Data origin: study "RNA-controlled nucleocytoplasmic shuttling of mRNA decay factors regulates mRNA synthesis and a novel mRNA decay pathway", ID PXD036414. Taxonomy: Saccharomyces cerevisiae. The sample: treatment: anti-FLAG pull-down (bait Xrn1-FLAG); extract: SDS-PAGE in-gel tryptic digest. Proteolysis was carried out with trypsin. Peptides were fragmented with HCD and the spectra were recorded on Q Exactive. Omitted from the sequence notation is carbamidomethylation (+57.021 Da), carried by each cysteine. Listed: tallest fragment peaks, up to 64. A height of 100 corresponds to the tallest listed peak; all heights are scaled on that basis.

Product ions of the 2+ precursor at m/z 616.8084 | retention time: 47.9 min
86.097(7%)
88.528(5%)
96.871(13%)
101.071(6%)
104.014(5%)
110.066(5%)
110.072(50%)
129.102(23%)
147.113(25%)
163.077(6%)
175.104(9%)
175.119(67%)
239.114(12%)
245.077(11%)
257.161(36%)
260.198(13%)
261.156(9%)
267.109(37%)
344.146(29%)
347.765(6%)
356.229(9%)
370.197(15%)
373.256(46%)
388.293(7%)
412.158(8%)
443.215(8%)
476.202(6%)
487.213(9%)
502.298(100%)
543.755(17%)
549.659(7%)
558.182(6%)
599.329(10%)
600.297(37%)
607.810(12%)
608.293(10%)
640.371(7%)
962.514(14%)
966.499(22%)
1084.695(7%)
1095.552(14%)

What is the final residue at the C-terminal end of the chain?
Residue: lysine (K).

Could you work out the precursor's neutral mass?
1231.602 Da, calculated as (m/z − 1.00728) × 2.

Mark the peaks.
y(1) +K at 147.113 | y(2) +L at 260.198 | y(3) +K at 388.293 | y(7) at 966.499 | y(8) +E at 1095.552 | b(2) +HE at 267.109 | b(7)^2 at 487.213 | b(8)^2 +L at 543.755 | y(1)-H2O at 129.102 | b(3)-H2O at 412.158 | a(2) at 239.114 | precursor-NH3^2 at 608.293 | imm(L/I) at 86.097 | imm(H) at 110.072

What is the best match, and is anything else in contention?
HEYYHDKLK - 99%